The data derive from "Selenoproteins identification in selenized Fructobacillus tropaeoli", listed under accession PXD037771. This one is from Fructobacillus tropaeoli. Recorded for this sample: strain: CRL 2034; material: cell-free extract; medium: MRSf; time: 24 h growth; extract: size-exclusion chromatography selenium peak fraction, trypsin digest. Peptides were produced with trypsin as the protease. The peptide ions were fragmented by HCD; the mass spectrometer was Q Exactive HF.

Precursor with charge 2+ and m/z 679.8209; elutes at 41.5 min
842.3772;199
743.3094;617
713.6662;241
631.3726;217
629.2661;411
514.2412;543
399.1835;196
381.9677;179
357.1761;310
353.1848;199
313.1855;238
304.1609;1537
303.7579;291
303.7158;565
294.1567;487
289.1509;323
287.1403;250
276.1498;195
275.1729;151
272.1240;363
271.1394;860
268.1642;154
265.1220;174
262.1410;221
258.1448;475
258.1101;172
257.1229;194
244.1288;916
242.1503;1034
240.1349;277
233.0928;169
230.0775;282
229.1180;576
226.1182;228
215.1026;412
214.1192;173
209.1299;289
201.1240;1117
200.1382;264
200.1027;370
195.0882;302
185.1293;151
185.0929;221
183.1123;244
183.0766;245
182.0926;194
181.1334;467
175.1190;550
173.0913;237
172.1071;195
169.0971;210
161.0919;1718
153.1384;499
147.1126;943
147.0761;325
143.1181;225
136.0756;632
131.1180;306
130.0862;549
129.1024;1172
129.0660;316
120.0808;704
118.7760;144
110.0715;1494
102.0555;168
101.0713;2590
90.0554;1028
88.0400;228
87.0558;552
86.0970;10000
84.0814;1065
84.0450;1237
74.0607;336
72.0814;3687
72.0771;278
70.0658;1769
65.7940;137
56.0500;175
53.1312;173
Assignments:
ion	m/z
y1 +A	90.0554
y2 +A	161.0919
y3 +Q	289.1509
b2 +HG	195.0882
b3 +V	294.1567
b5 +GY	514.2412
b6 +D	629.2661
b7 +N	743.3094
b8 +V	842.3772
y3-H2O	271.1394
y3-NH3	272.1240
b3-H2O	276.1498
QA-CO internal	172.1071
QA internal	200.1027
DL-CO internal	201.1240
NV internal	214.1192
VD internal	215.1026
DL internal	229.1180
DN internal	230.0775
LQ internal	242.1503
LQA internal	313.1855
DLQ internal	357.1761
imm(V)	72.0814
imm(Q-NH3)	84.0450
imm(L/I)	86.0970
imm(N)	87.0558
imm(D)	88.0400
imm(Q)	101.0713
imm(H)	110.0715
imm(Y)	136.0756
Best hit: HGVGYDNVDLQAA
Probability correct: 99%
Other possibilities: n/a
Formula: C58H87N17O21
Calculated monoisotopic mass: 1357.6262 Da
Explained intensity: 63%
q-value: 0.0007
Neutral mass: 1357.627 Da
Residues the ladder does not order: H1-G2, G4-Y5, D9-L10